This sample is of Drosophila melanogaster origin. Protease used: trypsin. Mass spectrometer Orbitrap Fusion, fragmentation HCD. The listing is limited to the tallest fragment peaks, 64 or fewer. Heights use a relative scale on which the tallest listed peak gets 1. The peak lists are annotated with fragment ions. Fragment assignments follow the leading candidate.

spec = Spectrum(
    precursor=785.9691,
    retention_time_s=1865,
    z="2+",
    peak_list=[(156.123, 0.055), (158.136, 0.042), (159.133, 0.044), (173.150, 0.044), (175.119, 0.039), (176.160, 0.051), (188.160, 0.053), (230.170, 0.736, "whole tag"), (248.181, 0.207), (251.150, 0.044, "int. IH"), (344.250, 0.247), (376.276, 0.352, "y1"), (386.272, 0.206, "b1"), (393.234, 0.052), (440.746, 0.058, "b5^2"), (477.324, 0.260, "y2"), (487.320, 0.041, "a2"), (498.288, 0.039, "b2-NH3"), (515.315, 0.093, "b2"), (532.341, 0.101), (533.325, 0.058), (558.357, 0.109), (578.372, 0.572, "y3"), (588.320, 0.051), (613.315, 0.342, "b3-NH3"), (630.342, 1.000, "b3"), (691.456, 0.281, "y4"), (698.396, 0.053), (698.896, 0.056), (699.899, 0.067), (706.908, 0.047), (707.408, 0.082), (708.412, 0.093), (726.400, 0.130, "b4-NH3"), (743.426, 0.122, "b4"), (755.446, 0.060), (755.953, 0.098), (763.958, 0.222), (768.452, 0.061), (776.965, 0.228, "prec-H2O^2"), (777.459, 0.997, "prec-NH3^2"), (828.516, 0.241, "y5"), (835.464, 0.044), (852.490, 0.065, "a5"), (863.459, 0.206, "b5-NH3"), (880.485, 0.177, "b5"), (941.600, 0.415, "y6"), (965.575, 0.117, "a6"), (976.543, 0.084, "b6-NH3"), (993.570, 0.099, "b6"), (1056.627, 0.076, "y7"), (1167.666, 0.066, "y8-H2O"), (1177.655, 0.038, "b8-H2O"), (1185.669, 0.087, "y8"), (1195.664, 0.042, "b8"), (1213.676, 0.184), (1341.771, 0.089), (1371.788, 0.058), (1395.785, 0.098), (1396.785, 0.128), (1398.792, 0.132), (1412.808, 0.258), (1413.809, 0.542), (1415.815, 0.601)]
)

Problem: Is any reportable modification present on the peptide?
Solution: Yes. Mods: a TMT 6/10/11-plex tag on the N-terminus and a TMT 6/10/11-plex tag on K9.

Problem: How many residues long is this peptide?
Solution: It has 9 residues.

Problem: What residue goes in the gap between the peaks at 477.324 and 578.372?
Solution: Spacing 101.048 -> threonine (T), residue mass 101.048.

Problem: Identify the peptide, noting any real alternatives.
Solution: (tmt)-REDIHITTK(tmt) 0.99